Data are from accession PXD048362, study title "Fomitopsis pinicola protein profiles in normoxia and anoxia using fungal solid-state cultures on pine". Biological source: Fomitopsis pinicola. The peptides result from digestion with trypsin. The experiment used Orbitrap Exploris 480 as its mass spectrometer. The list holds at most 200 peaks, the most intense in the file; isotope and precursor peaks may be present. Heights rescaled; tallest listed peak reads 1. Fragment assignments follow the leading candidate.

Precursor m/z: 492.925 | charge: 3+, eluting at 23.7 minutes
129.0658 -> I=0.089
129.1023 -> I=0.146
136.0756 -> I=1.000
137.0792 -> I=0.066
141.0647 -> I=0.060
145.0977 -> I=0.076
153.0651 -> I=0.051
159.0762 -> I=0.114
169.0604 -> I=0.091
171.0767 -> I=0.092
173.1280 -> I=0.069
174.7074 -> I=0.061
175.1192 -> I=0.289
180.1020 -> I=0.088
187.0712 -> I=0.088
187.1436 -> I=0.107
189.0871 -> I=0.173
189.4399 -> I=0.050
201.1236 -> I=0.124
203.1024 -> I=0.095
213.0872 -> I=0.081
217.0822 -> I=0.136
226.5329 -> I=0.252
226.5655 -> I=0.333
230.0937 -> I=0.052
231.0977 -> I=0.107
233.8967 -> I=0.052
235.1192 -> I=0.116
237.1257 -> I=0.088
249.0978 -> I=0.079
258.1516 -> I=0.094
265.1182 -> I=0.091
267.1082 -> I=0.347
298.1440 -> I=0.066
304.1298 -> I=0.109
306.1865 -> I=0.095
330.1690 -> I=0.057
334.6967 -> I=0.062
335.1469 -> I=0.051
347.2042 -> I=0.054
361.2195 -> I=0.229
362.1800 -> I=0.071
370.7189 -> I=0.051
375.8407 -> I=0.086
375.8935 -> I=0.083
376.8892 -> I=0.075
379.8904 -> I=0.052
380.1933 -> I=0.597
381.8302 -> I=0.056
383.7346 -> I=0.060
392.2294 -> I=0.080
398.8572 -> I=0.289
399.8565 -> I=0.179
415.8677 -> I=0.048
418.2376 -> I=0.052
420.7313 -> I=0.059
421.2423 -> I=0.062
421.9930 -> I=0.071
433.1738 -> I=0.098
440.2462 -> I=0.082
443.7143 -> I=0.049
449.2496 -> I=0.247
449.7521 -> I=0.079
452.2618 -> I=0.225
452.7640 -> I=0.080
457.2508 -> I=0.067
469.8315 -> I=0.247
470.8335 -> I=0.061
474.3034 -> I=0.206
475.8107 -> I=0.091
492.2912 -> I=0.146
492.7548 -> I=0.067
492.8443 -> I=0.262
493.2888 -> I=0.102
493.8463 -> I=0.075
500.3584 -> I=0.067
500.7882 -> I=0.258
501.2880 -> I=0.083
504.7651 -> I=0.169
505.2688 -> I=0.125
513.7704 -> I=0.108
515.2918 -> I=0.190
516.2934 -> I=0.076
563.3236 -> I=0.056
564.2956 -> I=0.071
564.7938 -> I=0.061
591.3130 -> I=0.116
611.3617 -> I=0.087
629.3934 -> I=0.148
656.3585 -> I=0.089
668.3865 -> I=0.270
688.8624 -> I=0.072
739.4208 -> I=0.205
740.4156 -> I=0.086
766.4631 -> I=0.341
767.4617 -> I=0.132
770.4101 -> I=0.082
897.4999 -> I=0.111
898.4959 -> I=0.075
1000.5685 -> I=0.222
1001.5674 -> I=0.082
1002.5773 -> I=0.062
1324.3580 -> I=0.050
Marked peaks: 175.12 y1 +R, 500.36 y4 +VLL, 629.39 y5 +E, 766.46 y6 +H, 383.73 y6^2, 452.26 y7^2 +H, 1000.57 y8 +P, 500.79 y8^2, 217.08 b2 +TD, 330.17 b3 +I, 189.09 a2, 452.76 y7^2 M+1, 501.29 y8^2 M+1, 767.46 y6 M+1, 1001.57 y8 M+1, 1002.58 y8 M+2
Proposed sequence: TDIM[Oxidation]PHHEVLLR (prob. 0.99)
Theoretical neutral mass: 1475.7555 Da
Bond coverage: 8 of 11
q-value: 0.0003
Neutral mass: 1475.753 Da
Probable second peptide in the scan: EGYTEGTAGHISVR (3+, m/z 492.91): 187.07 b2, 361.22 y3, 474.30 y4, 611.36 y5, 668.39 y6, 739.42 y7